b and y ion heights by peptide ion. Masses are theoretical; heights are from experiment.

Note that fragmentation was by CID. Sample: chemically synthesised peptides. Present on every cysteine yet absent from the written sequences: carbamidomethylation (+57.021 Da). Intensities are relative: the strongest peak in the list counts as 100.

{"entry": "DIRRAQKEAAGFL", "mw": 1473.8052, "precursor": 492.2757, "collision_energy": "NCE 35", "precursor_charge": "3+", "mz": [672.363,598.828,434.759,570.318,534.799,541.320,279.170,499.281,623.854,229.118,370.712,740.416,607.309,385.219,545.804,612.358,336.192,368.205,271.164,407.229,467.753,735.404,432.235,306.682,680.396,868.511,193.113,934.499,1068.591,1139.628,1246.702], "ab": [100,19,8,8,6,5,4,2,1,1,1,1,1,1,1,1,1,1,1,1,1,1,1,1,1,1,1,1,1,1,1], "ann": ["b12 2+","b11 2+","b7 2+","b10 2+","b9 2+","b4","y2","b8 2+","y11 2+","b2","b6 2+","b6","y6","b3","y10 2+","b5","y3","y7 2+","b4 2+","y4","y9 2+","y7","y8 2+","b5 2+","y12 2+","b7","b3 2+","y9","b9","b10","y11"]}

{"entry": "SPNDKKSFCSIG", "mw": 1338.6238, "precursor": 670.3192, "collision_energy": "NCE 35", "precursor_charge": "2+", "mz": [632.803,578.277,414.162,532.745,926.476,576.261,904.452,1041.503,798.381,542.257,626.803,1064.483,521.255,1155.546,757.384,436.186,583.254,463.742,452.730,299.135,1151.515,379.196,276.155,189.123,1252.599,1264.599], "ab": [100,39,25,23,22,20,12,12,12,12,12,10,6,5,5,4,4,3,3,2,2,1,1,1,1,1], "ann": ["b11 2+","y10 2+","b4","b9 2+","y8","b10 2+","b8","y9","y7","b5","y11 2+","b9","y9 2+","y10","b7","y4","y5","y8 2+","b8 2+","b3","b10","b7 2+","y3","y2","y11","b11"]}

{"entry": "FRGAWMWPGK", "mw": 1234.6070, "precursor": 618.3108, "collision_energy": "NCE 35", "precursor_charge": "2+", "mz": [935.435,301.187,749.355,487.266,1089.509,516.747,932.445,204.134,545.258,544.777,432.235,468.221,804.386,304.177,1088.546,1032.487,875.423,361.198,375.181,438.215,402.697,466.726,618.307,618.315], "ab": [100,47,21,10,7,5,5,4,3,2,2,2,2,2,1,1,1,1,1,1,1,1,1,1], "ann": ["b7","y3","b6","y4","b9","b8 2+","y8","y2","b9 2+","y9 2+","b4","b7 2+","y6","b2","y9","b8","y7","b3","b6 2+","y7 2+","y6 2+","y8 2+","y5","b5"]}

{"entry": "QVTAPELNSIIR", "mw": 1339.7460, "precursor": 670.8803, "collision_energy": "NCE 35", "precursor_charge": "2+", "mz": [941.541,471.274,1113.626,497.272,1012.579,602.362,400.219,506.793,557.317,715.446,228.134,488.319,329.182,288.203,401.287,844.489,626.314,853.441,739.398,1166.642,358.227,1053.557,940.473,1212.695], "ab": [100,41,29,9,8,7,7,7,7,6,5,5,4,3,3,3,2,1,1,1,1,1,1,1], "ann": ["y8","y8 2+","y10","b5","y9","y5","b4","y9 2+","y10 2+","y6","b2","y4","b3","y2","y3","y7","b6","b8","b7","b11","y6 2+","b10","b9","y11"]}

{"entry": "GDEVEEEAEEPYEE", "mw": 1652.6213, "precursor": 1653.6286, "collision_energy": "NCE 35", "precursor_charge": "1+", "mz": [1117.417,1506.575,988.374,1377.533,859.332,788.294,537.219,666.262,866.341,1124.427,995.384,659.252,1214.469,1253.469,795.304,530.209,1352.538,1481.580,1596.607], "ab": [100,33,25,16,13,8,6,4,4,3,3,3,2,2,1,1,1,1,1], "ann": ["b10","b13","b9","b12","b8","b7","y4","y5","y7","y9","y8","b6","b11","y10","y6","b5","y11","y12","y13"]}

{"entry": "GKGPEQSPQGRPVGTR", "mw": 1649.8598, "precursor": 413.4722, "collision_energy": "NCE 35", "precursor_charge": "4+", "mz": [484.275,323.186,527.791,489.255,342.669,352.197,483.736,684.331,371.720,435.749,186.124,685.410,407.211,299.153,597.299,469.241,529.309,290.835,391.196,470.248,591.821,394.883,437.897,455.225,440.234,235.124,492.923,340.198,459.241,432.257,265.158,243.145,175.119,688.357,170.603,656.342,610.313,167.098,781.384,733.379,742.432,909.442], "ab": [100,80,22,14,13,11,11,10,8,8,4,4,4,4,3,3,3,3,3,3,2,2,1,1,1,1,1,1,1,1,1,1,1,1,1,1,1,1,1,1,1,1], "ann": ["y9 2+","y9 3+","y10 2+","y14 3+","b7 2+","y10 3+","b10 2+","b7","y7 2+","y8 2+","b2","y6","b12 3+","b6 2+","b6","b5","y5","y8 3+","b8 2+","y13 3+","y11 2+","y11 3+","y12 3+","b9 2+","b13 3+","b5 2+","b15 3+","b4","b14 3+","y4","y5 2+","b3","y1","b14 2+","b4 2+","y12 2+","b12 2+","y3 2+","b8","y14 2+","y7","b9"]}

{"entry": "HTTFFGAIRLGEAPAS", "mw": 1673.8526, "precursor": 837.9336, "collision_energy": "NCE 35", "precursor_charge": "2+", "mz": [785.412,1041.569,701.367,1436.753,800.426,1401.727,1188.637,1335.706,665.849,913.510,762.357,634.298,875.441,749.894,1330.690,691.320,1144.626,984.547,1031.542,1537.801,274.140,644.325,1201.648,769.404,345.177,487.230,239.114,601.327,531.241,340.162,521.288,474.219,668.356,438.224,516.275,457.259,1498.780], "ab": [100,77,76,71,60,54,49,34,30,27,27,27,26,25,22,20,18,18,18,17,16,13,9,9,8,7,7,5,4,4,3,3,2,2,2,2,1], "ann": ["b15 2+","y11","b13 2+","y14","y8","b13","y12","y13","b12 2+","y9","b7","b5","b8","b14 2+","b12","b6","b10","y10","b9","y15","y3","y7","b11","y15 2+","y4","b4","b2","b11 2+","y6","b3","y11 2+","y5","y13 2+","b8 2+","b9 2+","y9 2+","b14"]}

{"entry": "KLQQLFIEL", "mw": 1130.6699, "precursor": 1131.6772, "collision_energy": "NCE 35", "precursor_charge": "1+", "mz": [871.540,1000.583,758.456,611.388,370.245,498.303,890.498,762.440,1003.582,374.229,634.381,521.297], "ab": [100,82,32,18,5,3,3,2,1,1,1,1], "ann": ["b7","b8","b6","b5","b3","b4","y7","y6","y8","y3","y5","y4"]}

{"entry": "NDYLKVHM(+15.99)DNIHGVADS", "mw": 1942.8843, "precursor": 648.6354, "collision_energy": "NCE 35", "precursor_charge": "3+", "mz": [857.914,826.896,776.383,748.851,919.928,862.415,719.841,777.362,393.140,915.428,566.758,585.263,537.730,606.259,812.390,230.077,634.320,623.780,509.245,448.204,870.447,435.727,1074.452,927.417,680.322,506.225,221.077,733.388,464.212,698.347,292.114,655.793,391.182,1132.509,406.698,367.198,1211.511,1017.482,293.135,317.663,1310.579,1359.636,1246.552,1438.674], "ab": [100,66,54,45,43,40,25,25,20,16,16,11,10,10,9,9,8,7,7,7,7,6,6,6,6,5,5,5,5,4,4,2,1,1,1,1,1,1,1,1,1,1,1,1], "ann": ["y15 2+","b14 2+","y14 2+","b12 2+","b16 2+","b15 2+","y13 2+","b13 2+","b3","y16 2+","b9 2+","y6","y10 2+","y11 2+","y8","b2","b5","b10 2+","b8 2+","y5","b7","b7 2+","y10","y9","b11 2+","b4","y2","b6","y9 2+","y7","y3","y12 2+","y4","b9","y8 2+","b6 2+","y11","b8","y6 2+","b5 2+","y12","b11","b10","y13"]}

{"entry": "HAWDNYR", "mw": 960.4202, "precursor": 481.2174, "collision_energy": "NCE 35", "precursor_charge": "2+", "mz": [753.331,209.103,824.369,452.225,567.252,510.210,395.183,377.169,175.119,624.253,338.182,787.316,412.688,394.162,284.130], "ab": [100,42,42,29,16,15,7,6,6,5,4,3,3,1,1], "ann": ["y5","b2","y6","y3","y4","b4","b3","y5 2+","y1","b5","y2","b6","y6 2+","b6 2+","y4 2+"]}

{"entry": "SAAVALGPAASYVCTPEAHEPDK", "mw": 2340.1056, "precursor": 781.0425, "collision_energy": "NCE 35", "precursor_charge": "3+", "mz": [914.912,886.401,971.454,1006.973,513.303,570.325,400.219,696.331,329.182,896.484,1092.026,667.377,738.414,1040.494,230.114,802.357,641.790,313.151,837.875,1023.474,625.294,359.193,991.967,1098.007,1059.547,592.256,413.190,927.446,512.241,1127.544,825.374,809.452,461.717,1158.615,1282.573,1445.637,262.140,1516.746,1532.669,1183.505], "ab": [100,41,36,36,12,8,5,3,3,2,2,2,2,1,1,1,1,1,1,1,1,1,1,1,1,1,1,1,1,1,1,1,1,1,1,1,1,1,1,1], "ann": ["y17 2+","y16 2+","y18 2+","y19 2+","b6","b7","b5","y6","b4","b11","y21 2+","b8","b9","b21 2+","b3","y14 2+","y11 2+","y5 2+","y15 2+","y9","y5","y3","b20 2+","b22 2+","b12","y10 2+","y7 2+","b19 2+","y9 2+","y22 2+","y7","b10","y8 2+","b13","y11","y12","y2","b16","y13","y10"]}

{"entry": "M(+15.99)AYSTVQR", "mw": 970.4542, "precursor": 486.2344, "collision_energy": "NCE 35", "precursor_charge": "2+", "mz": [590.326,753.389,382.143,219.080,503.294,469.175,303.178,402.246,377.198,175.119,824.426,797.350,412.717,570.223,669.291,295.666,252.150], "ab": [100,90,57,40,23,20,18,15,12,11,11,8,7,6,5,1,1], "ann": ["y5","y6","b3","b2","y4","b4","y2","y3","y6 2+","y1","y7","b7","y7 2+","b5","b6","y5 2+","y4 2+"]}